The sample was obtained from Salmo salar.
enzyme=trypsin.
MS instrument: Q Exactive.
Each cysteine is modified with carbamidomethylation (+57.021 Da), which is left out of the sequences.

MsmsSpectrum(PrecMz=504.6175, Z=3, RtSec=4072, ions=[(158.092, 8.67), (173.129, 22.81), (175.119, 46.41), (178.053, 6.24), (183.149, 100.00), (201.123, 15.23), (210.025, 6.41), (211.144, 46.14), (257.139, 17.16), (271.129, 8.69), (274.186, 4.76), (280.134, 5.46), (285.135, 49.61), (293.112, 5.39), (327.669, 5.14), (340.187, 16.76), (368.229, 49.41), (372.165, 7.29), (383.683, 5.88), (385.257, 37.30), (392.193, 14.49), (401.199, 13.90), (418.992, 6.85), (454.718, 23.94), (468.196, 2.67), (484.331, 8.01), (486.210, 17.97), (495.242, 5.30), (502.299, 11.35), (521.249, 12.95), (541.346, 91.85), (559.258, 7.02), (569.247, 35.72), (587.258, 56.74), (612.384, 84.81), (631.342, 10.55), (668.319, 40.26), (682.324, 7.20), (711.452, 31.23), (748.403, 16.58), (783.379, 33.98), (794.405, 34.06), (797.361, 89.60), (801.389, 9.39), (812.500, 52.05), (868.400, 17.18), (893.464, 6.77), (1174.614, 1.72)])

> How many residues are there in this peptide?
Number of residues: 14.

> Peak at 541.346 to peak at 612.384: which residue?
The gap amounts to 71.038; the matching residue is alanine (A) at residue mass 71.037.

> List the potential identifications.
HFSNTITVAGVPIR
Confidence in the match: 99%

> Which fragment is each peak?
int. PI-CO 183.15; y5+ 541.35; y6+ 612.38; b5+ 587.26; y8+ 812.50; b2+ 285.14; y3-NH3+ 368.23; y1+ 175.12; int. PI 211.14; y3+ 385.26; b5-H2O+ 569.25; b7-H2O+ 783.38; y7+ 711.45; int. TV-CO 173.13; b4+ 486.21; a2+ 257.14; int. TV 201.12; b7-H2O++ 392.19; b7++ 401.20; b7+ 801.39; y1-NH3+ 158.09; b3+ 372.17; b4-H2O+ 468.20

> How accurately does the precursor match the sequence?
m/z (calc) = 504.6158; error = +3.3 ppm.

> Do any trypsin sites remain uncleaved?
Missed sites: 0.